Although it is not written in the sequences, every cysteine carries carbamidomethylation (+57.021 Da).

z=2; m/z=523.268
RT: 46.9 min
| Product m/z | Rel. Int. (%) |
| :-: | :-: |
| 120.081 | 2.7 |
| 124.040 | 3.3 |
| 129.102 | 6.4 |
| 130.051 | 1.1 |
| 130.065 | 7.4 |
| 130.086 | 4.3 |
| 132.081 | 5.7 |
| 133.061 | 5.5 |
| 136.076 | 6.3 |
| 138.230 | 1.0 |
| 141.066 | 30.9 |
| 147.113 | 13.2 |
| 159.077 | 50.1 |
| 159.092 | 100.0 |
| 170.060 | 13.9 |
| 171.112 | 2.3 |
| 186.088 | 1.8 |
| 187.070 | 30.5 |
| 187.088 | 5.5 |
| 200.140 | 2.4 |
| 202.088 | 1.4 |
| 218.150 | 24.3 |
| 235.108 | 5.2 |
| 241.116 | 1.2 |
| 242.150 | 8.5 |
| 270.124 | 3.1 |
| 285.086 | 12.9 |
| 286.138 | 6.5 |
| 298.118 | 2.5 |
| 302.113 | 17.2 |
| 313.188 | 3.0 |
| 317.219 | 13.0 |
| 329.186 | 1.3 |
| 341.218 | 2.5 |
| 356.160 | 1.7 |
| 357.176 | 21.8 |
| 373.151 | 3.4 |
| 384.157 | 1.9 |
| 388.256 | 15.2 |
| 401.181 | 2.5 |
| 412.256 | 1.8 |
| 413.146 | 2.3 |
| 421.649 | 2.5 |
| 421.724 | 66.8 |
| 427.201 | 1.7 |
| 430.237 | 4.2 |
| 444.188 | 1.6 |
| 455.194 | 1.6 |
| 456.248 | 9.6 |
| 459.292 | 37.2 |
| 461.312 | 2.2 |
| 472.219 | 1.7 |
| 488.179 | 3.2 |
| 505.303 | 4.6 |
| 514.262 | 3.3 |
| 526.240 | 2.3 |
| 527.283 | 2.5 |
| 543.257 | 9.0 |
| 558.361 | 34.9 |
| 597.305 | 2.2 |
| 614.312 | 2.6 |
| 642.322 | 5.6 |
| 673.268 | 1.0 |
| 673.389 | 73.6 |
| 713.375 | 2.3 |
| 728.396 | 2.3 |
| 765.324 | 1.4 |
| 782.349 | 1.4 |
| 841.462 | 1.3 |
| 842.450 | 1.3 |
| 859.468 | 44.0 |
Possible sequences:
1. GEWDVAAVAK [near certain]
PTMs: none | Calculated monoisotopic mass: 1044.5240 Da | Matched intensity: 77%
Fragment annotation: immonium W (159.092), y7 (673.389), y8-NH3++ (421.724), a2 (159.077), y8 (859.468), y5 (459.292), y6 (558.361), b2 (187.070), y2 (218.150), internal DVAA (357.176), internal WD (302.113), y4 (388.256), y1 (147.113), y3 (317.219), internal VAA (242.150), internal DVA (286.138), y1-H2O (129.102), y1-NH3 (130.086), y8++ (430.237), b3 (373.151), prec-H2O++ (514.262), b4 (488.179), internal AAVA (313.188), internal WDV (401.181), internal VAAV (341.218), y2-H2O (200.140), internal VA (171.112), internal WDVA (472.219), y8-H2O (841.462)

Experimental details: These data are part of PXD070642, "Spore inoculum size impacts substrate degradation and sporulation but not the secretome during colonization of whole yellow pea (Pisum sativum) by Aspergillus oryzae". The study covers Lathyrus oleraceus and Aspergillus oryzae RIB40. Experimental condition: material: aqueous extract of colonized pea; time: 7 days; medium: whole yellow pea (solid-state fermentation). Digest: trypsin. Instrument | Orbitrap Exploris 480.